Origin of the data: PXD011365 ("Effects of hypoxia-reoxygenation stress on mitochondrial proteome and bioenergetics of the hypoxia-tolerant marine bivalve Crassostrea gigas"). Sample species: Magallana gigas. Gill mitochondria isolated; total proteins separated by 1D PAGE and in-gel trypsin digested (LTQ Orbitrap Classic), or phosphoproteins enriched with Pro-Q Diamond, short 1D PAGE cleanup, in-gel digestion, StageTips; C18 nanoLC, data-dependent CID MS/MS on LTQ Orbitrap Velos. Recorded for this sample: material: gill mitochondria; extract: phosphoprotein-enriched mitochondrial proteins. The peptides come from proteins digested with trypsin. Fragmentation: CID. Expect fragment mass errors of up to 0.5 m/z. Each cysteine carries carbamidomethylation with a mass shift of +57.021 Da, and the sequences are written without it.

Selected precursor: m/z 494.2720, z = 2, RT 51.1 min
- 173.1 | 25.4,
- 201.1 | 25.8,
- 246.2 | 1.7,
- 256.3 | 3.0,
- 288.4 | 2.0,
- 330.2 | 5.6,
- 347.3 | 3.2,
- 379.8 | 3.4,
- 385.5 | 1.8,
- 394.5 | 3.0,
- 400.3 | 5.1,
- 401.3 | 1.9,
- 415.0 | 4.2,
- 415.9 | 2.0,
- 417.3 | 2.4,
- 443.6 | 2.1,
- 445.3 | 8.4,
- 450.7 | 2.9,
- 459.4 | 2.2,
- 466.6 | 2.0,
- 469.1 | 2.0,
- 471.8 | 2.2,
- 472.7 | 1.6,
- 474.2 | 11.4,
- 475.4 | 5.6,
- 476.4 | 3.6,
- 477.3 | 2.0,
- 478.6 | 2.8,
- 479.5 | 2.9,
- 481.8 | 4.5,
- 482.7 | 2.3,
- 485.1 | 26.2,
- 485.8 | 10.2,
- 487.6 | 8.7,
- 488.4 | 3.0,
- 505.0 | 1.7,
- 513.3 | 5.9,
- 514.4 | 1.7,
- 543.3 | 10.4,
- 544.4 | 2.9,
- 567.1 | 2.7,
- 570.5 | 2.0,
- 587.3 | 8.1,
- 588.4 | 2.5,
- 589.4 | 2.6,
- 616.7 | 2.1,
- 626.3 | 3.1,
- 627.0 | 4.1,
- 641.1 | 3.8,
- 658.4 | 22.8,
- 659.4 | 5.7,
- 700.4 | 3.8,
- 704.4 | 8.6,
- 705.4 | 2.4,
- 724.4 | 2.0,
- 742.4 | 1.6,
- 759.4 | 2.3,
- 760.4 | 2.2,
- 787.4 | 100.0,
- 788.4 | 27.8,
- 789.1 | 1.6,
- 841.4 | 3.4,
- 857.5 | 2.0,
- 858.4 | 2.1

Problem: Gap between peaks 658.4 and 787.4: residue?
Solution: Difference 129.0, in line with glutamate (E) (residue mass 129.0).

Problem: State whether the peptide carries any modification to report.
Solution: Nope.

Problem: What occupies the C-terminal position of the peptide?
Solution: Residue: lysine (K).

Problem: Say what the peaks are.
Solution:
- y2 +VK, 246.2
- y3 +T, 347.3
- y5 +PV, 543.3
- y6 +D, 658.4
- y7 +E, 787.4
- b2 +SL, 201.1
- b4 +ED, 445.3
- b8, 841.4
- a2, 173.1
- p-18^2+, 485.1
- y5 13C, 544.4
- y6 13C, 659.4
- y7 13C, 788.4

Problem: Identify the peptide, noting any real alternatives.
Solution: SLEDPVTVK [confident]

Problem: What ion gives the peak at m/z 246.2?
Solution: m/z 246.2, ion y2, the last 2 residues (VK), charge 1+.

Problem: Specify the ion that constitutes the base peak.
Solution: That peak, m/z 787.4, is y7: the last 7 residues (EDPVTVK), charge 1+.